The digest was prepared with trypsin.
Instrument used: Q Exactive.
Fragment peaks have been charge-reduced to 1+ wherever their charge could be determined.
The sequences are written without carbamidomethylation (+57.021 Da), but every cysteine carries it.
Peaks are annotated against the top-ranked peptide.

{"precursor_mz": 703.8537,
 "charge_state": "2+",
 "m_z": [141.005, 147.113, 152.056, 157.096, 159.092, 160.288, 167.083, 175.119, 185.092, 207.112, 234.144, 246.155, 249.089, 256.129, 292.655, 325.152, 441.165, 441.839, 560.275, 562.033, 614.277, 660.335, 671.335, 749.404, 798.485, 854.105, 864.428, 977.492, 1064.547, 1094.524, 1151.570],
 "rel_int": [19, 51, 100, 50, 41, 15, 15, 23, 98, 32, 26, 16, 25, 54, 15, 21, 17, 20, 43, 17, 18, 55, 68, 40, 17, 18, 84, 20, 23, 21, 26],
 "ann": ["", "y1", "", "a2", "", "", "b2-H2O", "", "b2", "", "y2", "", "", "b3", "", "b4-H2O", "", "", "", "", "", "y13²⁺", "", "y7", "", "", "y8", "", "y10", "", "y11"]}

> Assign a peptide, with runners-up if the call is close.
SPASSLN(deam)SSVLESK
How sure: confident

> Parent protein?
Serine/arginine repetitive matrix protein 2-like (CELE_F49C12.15, G5EEX7), residues 549 to 562.